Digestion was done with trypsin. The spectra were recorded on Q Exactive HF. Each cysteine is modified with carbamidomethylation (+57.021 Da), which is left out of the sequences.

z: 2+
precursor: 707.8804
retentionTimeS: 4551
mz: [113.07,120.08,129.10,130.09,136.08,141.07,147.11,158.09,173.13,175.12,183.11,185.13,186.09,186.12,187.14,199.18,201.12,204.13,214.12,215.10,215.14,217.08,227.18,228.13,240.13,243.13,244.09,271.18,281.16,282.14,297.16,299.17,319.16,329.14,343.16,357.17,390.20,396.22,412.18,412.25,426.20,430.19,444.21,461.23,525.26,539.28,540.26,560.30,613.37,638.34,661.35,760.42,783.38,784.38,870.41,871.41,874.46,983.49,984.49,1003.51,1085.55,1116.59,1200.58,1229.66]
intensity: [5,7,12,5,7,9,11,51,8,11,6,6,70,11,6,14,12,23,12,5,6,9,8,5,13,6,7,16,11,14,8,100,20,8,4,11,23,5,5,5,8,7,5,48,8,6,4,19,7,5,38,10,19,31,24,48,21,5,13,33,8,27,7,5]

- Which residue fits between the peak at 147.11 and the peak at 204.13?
  Spacing 57.02 -> glycine (G), residue mass 57.02.

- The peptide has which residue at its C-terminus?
  It is lysine (K).

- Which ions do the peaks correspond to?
  - 147.11: y1 +K
- 204.13: y2 +G
- 319.16: y3 +D
- 390.20: y4 +A
- 461.23: y5 +A
- 560.30: y6 +V
- 661.35: y7 +T
- 760.42: y8 +V
- 874.46: y9 +N
- 1003.51: y10 +E
- 1116.59: y11 +L
- 186.09: b2 +NA
- 299.17: b3 +L
- 412.25: b4 +L
- 129.10: y1-H2O
- 130.09: y1-NH3
- 186.12: y2-H2O
- 444.21: y5-NH3
- 281.16: b3-H2O
- 282.14: b3-NH3
- 158.09: a2
- 271.18: a3
- 173.13: int VT-CO
- 183.11: int VT-H2O
- 185.13: int AL
- 199.18: int LL-CO
- 201.12: int VT
- 214.12: int NV
- 215.14: int LE-CO
- 227.18: int LL
- 243.13: int LE
- 244.09: int EN
- 343.16: int ENV
- 357.17: int LEN

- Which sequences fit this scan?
  NALLENVTVAADGK
Estimated confidence: very strong

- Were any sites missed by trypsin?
  No site was missed.

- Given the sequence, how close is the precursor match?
  The calculated m/z is 707.8805, so the error is -0.1 ppm.

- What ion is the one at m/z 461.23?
  The ion observed at m/z 461.23 is y5. It represents the last 5 residues (AADGK), charge 1+.